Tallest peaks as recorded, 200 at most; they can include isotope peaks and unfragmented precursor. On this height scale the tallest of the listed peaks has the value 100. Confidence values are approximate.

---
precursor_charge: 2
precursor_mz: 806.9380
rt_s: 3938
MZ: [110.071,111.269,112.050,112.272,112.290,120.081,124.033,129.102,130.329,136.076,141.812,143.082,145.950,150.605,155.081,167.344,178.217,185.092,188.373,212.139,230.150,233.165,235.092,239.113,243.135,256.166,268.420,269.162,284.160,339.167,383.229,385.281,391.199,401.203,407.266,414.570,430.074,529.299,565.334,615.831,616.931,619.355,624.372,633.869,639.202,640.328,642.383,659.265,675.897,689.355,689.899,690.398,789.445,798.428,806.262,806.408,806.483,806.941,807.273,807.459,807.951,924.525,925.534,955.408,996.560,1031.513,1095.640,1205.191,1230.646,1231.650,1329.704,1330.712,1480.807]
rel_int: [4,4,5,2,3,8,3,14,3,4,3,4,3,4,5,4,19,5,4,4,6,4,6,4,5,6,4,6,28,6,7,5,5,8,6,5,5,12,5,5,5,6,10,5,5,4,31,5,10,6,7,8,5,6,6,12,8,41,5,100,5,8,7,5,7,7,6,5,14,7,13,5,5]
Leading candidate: [+42.0106]-AAVVAKREGPPFISE
Confidence: 0.90
PTMs: acetylation on the N-terminus
Elemental formula: C73H117N19O22
Backbone bonds with an ion: 6 of 14
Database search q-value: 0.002
Residues the ladder does not order: A1-A2, A5-K6, R7-G9, P10-I13, S14-E15
Explained peaks: imm. F at 120.08, b2 at 185.09, y2 at 235.09, a3 at 256.17, b3 at 284.16, b4 at 383.23, b6-NH3 at 565.33, y11++ at 615.83, y6 at 689.36, b13++ at 689.90, b13++ 13C at 690.40, precursor-NH3++ at 798.43, precursor++ at 806.94, b9 at 924.53, b9 13C at 925.53, y9 at 1031.51, y11 at 1230.65, y11 13C at 1231.65, y12 at 1329.70, y12 13C at 1330.71

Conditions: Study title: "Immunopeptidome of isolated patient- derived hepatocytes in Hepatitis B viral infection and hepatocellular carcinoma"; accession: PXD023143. Sampled organism(s): Homo sapiens. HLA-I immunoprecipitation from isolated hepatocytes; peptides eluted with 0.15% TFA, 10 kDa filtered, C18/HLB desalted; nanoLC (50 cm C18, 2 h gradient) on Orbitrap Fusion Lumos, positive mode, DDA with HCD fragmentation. Conditions of this sample: extract: HLA-I bound peptides (immunoprecipitation). Protease digestion: not performed. Fragmentation: HCD; instrument: Orbitrap Fusion Lumos.